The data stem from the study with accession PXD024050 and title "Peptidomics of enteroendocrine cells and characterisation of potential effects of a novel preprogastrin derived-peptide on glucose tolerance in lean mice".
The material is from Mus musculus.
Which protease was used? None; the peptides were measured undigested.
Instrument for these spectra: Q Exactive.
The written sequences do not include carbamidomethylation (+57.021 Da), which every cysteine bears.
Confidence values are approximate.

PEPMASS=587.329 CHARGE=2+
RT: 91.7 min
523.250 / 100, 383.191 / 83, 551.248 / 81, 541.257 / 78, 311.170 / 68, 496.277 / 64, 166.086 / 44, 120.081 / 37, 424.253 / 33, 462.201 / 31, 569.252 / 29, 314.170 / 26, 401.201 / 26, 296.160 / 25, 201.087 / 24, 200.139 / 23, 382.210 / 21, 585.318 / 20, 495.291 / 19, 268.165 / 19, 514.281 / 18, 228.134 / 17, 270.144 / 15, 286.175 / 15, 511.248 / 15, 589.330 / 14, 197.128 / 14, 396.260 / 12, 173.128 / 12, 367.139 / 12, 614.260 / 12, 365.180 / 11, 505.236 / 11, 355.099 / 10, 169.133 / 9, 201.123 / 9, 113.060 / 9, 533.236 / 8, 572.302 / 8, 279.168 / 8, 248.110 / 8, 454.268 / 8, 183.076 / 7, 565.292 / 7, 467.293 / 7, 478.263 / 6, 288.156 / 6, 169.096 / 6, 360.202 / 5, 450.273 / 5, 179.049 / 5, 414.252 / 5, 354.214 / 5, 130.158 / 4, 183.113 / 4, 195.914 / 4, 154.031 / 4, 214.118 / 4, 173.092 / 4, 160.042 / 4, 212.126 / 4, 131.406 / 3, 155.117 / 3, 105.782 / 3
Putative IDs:
- [Acetyl]-ASLSLAPVNIF 99%
Chemical formula: C55H88N12O16; Protein match: T-complex protein 1 subunit beta (Cct2, P80314); Residues: 2-12; Precursor neutral mass: 1172.643 Da; Residues the ladder does not order: A1-S2, P7-N9
Fragment matches:
  120.081 immonium F
  166.086 y1
  173.092 a2
  183.076 b2-H2O
  201.087 b2
  268.165 int(APV)
  270.144 int(SLS-H2O)
  279.168 y2
  286.175 a3
  288.156 int(SLS)
  296.160 b3-H2O
  311.170 int(PVN)
  314.170 b3
  383.191 b4-H2O
  401.201 b4
  424.253 int(PVNI)
  496.277 b5-H2O
  514.281 b5
  572.302 y5-NH3
  585.318 b6
  589.330 y5